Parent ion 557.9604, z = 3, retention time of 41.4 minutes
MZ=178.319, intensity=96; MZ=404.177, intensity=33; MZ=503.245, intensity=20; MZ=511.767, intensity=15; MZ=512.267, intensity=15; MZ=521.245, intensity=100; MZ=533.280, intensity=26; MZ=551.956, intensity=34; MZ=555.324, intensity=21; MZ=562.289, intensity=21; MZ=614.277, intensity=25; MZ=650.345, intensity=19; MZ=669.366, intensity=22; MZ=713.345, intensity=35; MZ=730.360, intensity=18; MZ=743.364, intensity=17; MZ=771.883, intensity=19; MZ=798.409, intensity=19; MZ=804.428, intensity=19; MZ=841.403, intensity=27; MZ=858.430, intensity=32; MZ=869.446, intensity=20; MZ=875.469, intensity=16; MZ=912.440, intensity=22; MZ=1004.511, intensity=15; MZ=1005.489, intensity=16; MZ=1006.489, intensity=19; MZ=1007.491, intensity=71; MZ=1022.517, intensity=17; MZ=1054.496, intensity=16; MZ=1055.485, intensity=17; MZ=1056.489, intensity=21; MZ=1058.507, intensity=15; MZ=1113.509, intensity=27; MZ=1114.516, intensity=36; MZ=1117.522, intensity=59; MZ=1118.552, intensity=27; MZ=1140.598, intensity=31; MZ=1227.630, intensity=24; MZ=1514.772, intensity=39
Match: LVSTHNEAGLTSSLSR
Confidence: very strong
Modifications: none
Chemical formula: C69H118N22O26
Monoisotopic mass: 1670.8588 Da
Precursor error: +0.4 ppm
Explained intensity: 41%
Precursor neutral mass: 1670.859 Da
Fragment annotation: c15 1514.77, precursor-H2O(3+) 551.96, c11 1140.60, z11 1118.55, z5 533.28, c12 1227.63, c6 669.37, c5 555.32, b11(2+) 562.29, c8 869.45, y6 650.35, c7 798.41, b10-NH3 isotope 1006.49, z15(2+) 771.88, z8 804.43, y14(2+) 730.36, b10 1022.52, b10-NH3 1005.49, z9 875.47, b10(2+) isotope 512.27, b10(2+) 511.77, z10 1004.51
Looks chimeric with: GLQADEVQAEG (2+), giving y4 404.18, y5 503.25, b6 614.28, b7 713.35, b8 841.40, b9 912.44

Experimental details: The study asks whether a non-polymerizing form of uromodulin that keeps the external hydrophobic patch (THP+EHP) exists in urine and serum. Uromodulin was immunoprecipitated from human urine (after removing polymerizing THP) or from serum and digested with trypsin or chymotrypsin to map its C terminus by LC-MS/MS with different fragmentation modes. Conditions of this sample: organism: Homo sapiens; method: Orbitrap Fusion Lumos, trypsin digest, EThcD. Cleavage enzyme: trypsin. The fragments were produced by EThcD.